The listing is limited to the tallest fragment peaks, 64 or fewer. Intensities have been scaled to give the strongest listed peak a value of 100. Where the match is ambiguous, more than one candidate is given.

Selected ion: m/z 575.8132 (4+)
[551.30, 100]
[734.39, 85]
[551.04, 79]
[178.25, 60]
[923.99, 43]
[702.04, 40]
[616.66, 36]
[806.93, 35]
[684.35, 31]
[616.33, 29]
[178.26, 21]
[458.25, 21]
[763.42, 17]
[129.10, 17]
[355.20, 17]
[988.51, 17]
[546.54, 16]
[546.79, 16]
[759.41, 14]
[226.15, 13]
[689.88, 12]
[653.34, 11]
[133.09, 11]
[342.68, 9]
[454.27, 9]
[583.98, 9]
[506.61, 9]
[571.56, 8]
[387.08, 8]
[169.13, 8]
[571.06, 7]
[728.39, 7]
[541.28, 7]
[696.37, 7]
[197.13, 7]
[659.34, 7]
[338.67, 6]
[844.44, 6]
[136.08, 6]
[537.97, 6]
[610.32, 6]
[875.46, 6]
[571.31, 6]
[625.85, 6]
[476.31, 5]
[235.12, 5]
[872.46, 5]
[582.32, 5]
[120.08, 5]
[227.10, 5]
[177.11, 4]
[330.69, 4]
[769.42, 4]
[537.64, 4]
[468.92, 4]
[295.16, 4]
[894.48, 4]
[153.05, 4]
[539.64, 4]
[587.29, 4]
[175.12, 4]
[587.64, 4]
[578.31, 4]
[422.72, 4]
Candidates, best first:
1) VPKEPHSFQSRLPLPEPWR, confident
Elemental formula: C107H162N30O27 | Monoisotopic mass: 2299.2226 Da | Precursor mass error: +0.5 ppm | Cleavages seen: 14 of 18 | Protein match: MYG1 exonuclease (MYG1, Q9HB07) | Protein positions: 306-324 | Organism: Homo sapiens
Fragment matches:
- 175.12: y1
- 458.25: y3
- 587.29: y4
- 684.35: y5
- 342.68: y5 2+
- 894.48: y7
- 625.85: y10 2+
- 689.88: y11 2+
- 763.42: y12 2+
- 806.93: y13 2+
- 875.46: y14 2+
- 583.98: y14 3+
- 923.99: y15 2+
- 616.33: y15 3+
- 988.51: y16 2+
- 659.34: y16 3+
- 702.04: y17 3+
- 734.39: y18 3+
- 551.04: y18 4+
- 197.13: b2
- 454.27: b4
- 539.64: b14 3+
- 169.13: a2
- 571.31: p-H2O 4+
- 571.56: p-NH3 4+
- 226.15: internal PK
- 227.10: internal EP
- 235.12: internal PH
- 355.20: internal PKE
- 120.08: imm(F)
- 551.30: y18 4+ iso1
- 616.66: y15 3+ iso1

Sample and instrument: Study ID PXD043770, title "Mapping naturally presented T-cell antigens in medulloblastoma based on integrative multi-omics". This sample is of Homo sapiens origin. Sample conditions: material: brain tumor tissue; clinical group: medulloblastoma; extract: HLA class II immunoprecipitation (Tü39 and L243). The peptides were analyzed without enzymatic digestion. Spectra from Orbitrap Fusion Lumos, fragmentation method HCD.